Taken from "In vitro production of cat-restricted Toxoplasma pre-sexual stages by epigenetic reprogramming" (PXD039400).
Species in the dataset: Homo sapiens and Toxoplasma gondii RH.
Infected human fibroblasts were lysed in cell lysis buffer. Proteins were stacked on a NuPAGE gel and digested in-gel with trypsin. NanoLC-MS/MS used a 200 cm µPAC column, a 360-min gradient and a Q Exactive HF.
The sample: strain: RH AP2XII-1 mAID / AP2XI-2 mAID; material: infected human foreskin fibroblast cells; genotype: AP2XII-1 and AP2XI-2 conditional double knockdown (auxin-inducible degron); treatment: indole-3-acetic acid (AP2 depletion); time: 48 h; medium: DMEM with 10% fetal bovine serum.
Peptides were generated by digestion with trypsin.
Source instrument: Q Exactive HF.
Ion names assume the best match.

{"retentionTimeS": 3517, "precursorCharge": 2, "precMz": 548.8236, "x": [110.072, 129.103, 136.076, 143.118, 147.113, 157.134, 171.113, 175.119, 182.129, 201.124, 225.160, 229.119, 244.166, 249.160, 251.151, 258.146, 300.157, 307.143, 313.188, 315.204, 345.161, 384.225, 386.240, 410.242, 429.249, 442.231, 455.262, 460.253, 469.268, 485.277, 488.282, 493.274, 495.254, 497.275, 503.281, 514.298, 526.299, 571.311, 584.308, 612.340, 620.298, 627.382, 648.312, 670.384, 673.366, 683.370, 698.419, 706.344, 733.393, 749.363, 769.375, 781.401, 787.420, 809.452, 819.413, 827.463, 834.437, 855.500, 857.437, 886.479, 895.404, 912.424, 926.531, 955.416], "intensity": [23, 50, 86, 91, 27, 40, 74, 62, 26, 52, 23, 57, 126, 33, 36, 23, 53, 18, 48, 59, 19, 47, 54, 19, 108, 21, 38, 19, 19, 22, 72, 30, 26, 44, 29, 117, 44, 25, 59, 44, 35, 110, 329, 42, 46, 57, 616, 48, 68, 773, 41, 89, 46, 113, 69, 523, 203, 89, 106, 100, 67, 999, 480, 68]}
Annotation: y1-H2O (129.103), a2 (143.118), y1 (147.113), b2 (171.113), y2 (244.166), internal VEA (300.157), internal ALQ (313.188), y3 (315.204), internal ALQA (384.225), y4 (386.240), internal EALQ (442.231), y5-NH3 (497.275), y5 (514.298), y6 (627.382), y7 (698.419), y8-H2O (809.452), y8 (827.463), y9 (926.531)
ID: AVVEALQAAPK, probability 99%
Molecular formula: C49H85N13O15
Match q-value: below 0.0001
Protein: Putative GCN1 (BN1205_024090, A0A0F7UX84)
Position in protein: 1517-1527
Organism: Toxoplasma gondii
Neutral mass: 1095.633 Da